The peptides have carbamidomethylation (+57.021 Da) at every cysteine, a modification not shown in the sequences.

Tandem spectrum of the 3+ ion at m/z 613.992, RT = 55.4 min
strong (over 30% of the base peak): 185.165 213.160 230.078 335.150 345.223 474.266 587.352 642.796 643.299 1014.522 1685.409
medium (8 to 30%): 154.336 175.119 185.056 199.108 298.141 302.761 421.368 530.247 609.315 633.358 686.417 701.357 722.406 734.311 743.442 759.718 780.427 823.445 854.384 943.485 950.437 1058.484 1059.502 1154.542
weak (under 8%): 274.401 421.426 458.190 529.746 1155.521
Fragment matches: 175.12 -> y1 +R; 345.22 -> y3 +GI; 474.27 -> y4 +E; 587.35 -> y5 +L; 686.42 -> y6 +V; 743.44 -> y7 +G; 213.16 -> b2 +LV; 609.32 -> b5 +MHQ; 722.41 -> b6 +L; 823.45 -> b7 +T; 1154.54 -> b10 +CNG; 185.17 -> a2
Proposed peptides:
* LVMHQLTCNGVLEGIR, confident
Modifications: only the fixed ones
Elemental formula: C78H134N24O23S2
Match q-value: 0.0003
Specificity: one end was not made by the enzyme
Residues the ladder does not order: L1-V2, M3-Q5, C8-N9, G14-I15

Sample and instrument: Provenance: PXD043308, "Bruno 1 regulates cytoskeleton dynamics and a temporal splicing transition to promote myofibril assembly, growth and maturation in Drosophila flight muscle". The sample originates from Drosophila melanogaster. The sample: material: flight muscle. Protein digestion was performed with trypsin. Spectra were recorded on Q Exactive HF using HCD fragmentation.